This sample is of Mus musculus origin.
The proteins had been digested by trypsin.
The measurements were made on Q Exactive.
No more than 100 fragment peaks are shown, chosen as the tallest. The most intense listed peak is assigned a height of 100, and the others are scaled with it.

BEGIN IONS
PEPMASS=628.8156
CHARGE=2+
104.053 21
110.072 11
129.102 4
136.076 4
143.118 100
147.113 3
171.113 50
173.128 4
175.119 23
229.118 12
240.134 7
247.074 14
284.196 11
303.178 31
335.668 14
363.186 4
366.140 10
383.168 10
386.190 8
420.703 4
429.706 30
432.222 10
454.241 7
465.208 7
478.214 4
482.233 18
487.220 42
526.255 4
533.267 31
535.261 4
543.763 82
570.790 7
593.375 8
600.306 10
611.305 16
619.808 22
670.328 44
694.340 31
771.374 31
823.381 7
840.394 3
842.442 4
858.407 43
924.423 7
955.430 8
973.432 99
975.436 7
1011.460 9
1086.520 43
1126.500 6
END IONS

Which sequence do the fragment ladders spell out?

Since the precursor at m/z 628.8156 has charge 2+, its neutral mass is 1255.617 Da.

From the C-terminus, the y series, with water plus one proton (19.018) as its origin:
y1 175.119: +156.101 = R
y2 303.178: +128.059 = Q
y3 432.222: +129.044 = E
y4 533.267: +101.045 = T
y5 670.328: +137.061 = H
y6 771.374: +101.046 = T
y7 858.407: +87.033 = S
y8 973.432: +115.025 = D
y9 1086.520: +113.088 = L/I
Mass difference, last y ion to MH+: 170.10 = possibly A + V, or G + L/I

b ladder from the N-terminus, baseline proton = 1.007:
b2 171.113: +170.106 = possibly A + V, or G + L/I
b3 284.196: +113.083 = L/I

These singly charged ions give only part of the sequence: <gap 170.106>LDSTHTEQR. Read L as L or I.

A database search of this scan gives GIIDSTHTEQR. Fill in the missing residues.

170.106 Da is GI, whose residues add up to 170.106.
Its calculated mass is 1255.616 Da, and the precursor gives 1255.617.

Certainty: firm
Peak annotations:
mz,ion
110.07,imm H
143.12,a2
171.11,b2
175.12,y1
229.12,int(ID)
284.20,b3
303.18,y2
335.67,y5++
386.19,y6++
420.70,y7-H2O++
429.71,y7++
432.22,y3
478.21,y8-H2O++
487.22,y8++
533.27,y4
543.76,y9++
600.31,y10++
619.81,parent-H2O++
670.33,y5
771.37,y6
840.39,y7-H2O
858.41,y7
955.43,y8-H2O
973.43,y8
1086.52,y9